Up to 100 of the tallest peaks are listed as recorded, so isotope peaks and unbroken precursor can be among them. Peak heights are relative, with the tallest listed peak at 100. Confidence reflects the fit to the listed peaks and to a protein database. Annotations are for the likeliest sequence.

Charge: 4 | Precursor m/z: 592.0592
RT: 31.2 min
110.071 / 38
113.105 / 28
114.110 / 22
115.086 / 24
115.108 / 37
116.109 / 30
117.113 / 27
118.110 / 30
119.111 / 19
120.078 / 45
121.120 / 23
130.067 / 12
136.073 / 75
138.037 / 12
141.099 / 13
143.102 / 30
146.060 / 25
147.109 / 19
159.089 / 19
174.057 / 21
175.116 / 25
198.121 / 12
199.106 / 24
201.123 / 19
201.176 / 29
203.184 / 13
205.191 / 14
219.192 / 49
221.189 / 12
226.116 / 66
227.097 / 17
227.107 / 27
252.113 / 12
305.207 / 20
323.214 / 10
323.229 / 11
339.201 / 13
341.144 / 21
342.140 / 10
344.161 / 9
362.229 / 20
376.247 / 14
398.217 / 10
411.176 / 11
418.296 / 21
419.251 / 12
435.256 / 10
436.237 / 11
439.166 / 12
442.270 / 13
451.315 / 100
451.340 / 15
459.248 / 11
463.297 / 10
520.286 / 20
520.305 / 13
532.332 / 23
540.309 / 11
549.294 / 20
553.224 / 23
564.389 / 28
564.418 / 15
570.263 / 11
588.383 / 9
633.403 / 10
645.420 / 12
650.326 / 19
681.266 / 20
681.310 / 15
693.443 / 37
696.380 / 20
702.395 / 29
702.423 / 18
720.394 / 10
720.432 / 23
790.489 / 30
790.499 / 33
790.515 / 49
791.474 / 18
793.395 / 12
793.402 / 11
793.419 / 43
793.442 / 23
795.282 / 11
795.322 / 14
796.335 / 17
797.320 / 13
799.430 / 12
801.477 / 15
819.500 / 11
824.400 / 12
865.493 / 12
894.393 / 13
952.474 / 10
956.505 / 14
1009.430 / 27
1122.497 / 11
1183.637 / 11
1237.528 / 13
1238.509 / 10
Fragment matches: 451.315 y1, 693.443 y3, 790.499 y4, 174.057 b1, 553.224 b4, 681.266 b5, 341.144 b5^2, 795.322 b6, 894.393 b7, 1009.430 b8, 1122.497 b9, 1237.528 b10, 411.176 a3, 339.201 internal PQL, 110.071 imm. H, 113.105 reporter ion, 114.110 reporter ion, 115.108 reporter ion, 116.109 reporter ion, 117.113 reporter ion, 118.110 reporter ion, 119.111 reporter ion, 121.120 reporter ion
First choice: [Acetyl]-MQHNQNVDIDPQLPEIK[iTRAQ8plex] (confident, 99%)
Calculated mass: 2364.2050 Da | Precursor error: +1.1 ppm | Cleavages seen: 11 of 16 | Order not shown by the fragments: Q2-N4, P11-L13, E15-I16

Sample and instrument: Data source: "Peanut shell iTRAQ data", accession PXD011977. The sample is from Arachis hypogaea. Conditions of this sample: run type: fraction series; material: shell; extract: high-pH reversed-phase peptide fraction; itraq channels: mixed treatment conditions. Digestion enzyme: trypsin. Run on TripleTOF 5600.